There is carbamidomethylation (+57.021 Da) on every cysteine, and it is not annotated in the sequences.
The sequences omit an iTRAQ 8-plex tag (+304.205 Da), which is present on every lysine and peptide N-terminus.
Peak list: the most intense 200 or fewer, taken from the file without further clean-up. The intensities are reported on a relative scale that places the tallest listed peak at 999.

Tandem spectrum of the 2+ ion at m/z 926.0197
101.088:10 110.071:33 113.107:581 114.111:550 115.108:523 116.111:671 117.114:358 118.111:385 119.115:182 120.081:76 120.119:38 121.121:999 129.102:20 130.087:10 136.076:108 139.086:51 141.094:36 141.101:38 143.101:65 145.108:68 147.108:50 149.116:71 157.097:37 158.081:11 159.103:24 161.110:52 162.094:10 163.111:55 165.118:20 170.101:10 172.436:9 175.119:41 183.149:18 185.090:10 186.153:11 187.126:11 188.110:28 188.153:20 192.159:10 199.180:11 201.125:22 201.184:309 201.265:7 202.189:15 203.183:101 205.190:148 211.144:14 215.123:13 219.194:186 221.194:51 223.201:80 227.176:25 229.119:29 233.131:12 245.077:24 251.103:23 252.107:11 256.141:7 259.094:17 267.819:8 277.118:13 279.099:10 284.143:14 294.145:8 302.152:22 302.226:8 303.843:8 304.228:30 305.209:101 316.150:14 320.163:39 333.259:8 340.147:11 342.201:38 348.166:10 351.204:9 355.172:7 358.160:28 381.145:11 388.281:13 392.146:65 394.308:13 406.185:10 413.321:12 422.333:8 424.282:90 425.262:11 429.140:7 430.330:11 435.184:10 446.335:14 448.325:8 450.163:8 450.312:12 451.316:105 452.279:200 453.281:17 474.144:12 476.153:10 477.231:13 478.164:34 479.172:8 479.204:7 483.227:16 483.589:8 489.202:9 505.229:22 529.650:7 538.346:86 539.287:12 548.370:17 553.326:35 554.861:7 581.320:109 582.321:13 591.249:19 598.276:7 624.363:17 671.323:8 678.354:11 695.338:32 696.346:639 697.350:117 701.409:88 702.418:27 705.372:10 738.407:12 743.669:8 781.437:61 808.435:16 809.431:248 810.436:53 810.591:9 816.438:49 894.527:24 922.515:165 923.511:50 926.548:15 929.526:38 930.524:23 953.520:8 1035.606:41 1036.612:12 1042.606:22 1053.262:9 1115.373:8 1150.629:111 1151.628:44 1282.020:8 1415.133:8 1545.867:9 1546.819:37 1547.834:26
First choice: FEDILLDYSK
Chance of being right: 99%
PTMs: only the fixed ones | Theoretical neutral mass: 1850.0287 Da | Precursor mass error: -2.1 ppm | Explained intensity: 72% | Backbone bonds with an ion: 9 of 9 | Observed mass: 1850.025 Da | Residues the ladder does not order: none
Annotation: 451.316 -> y1+, 538.346 -> y2+, 701.409 -> y3+, 816.438 -> y4+, 929.526 -> y5+, 1042.606 -> y6+, 452.279 -> b1+, 581.320 -> b2+, 696.346 -> b3+, 809.431 -> b4+, 922.515 -> b5+, 1035.606 -> b6+, 1150.629 -> b7+, 424.282 -> a1+, 553.326 -> a2+, 781.437 -> a4+, 199.180 -> internal IL-CO, 227.176 -> internal IL, 229.119 -> internal DI, 245.077 -> internal ED, 251.103 -> internal YS, 340.147 -> internal EDI-H2O, 342.201 -> internal DIL, 358.160 -> internal EDI, 136.076 -> immonium Y, 305.209 -> whole tag, 113.107 -> tag reporter, 114.111 -> tag reporter, 115.108 -> tag reporter, 116.111 -> tag reporter, 117.114 -> tag reporter, 118.111 -> tag reporter, 119.115 -> tag reporter, 120.119 -> tag reporter, 121.121 -> tag reporter, 453.281 -> b1+ M+1, 582.321 -> b2+ M+1, 697.350 -> b3+ M+1, 702.418 -> y3+ M+1, 810.436 -> b4+ M+1, 923.511 -> b5+ M+1, 930.524 -> y5+ M+1, 1036.612 -> b6+ M+1, 1151.628 -> b7+ M+1

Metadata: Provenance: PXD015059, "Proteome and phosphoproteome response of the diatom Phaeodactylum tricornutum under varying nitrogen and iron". The analysed material came from Phaeodactylum tricornutum. The sample: material: cells. enzyme=trypsin. Analysis was carried out on LTQ Orbitrap Velos.